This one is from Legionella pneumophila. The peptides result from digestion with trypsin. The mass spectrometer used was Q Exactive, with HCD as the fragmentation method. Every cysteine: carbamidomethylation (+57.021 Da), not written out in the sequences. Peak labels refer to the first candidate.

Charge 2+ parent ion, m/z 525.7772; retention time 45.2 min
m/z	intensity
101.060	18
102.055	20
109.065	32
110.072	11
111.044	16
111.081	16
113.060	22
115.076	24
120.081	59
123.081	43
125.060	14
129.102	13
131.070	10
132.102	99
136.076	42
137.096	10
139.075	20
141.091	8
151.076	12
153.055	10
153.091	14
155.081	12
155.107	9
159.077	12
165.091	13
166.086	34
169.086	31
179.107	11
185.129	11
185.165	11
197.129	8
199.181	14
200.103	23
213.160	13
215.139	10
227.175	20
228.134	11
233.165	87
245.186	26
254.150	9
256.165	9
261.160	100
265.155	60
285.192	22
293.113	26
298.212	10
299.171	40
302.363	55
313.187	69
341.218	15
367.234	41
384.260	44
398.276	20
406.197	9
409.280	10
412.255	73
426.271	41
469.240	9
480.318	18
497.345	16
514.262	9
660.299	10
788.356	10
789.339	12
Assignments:
y1 +L: 132.10
y2 +I: 245.19
b3 +AGA: 200.10
b6 +NSL: 514.26
y2-H2O: 227.18
b7-NH3: 660.30
b8-H2O: 788.36
b8-NH3: 789.34
imm. E: 102.06
imm. Y: 136.08
Candidates, best first:
1. AGANSLYEIL, 70%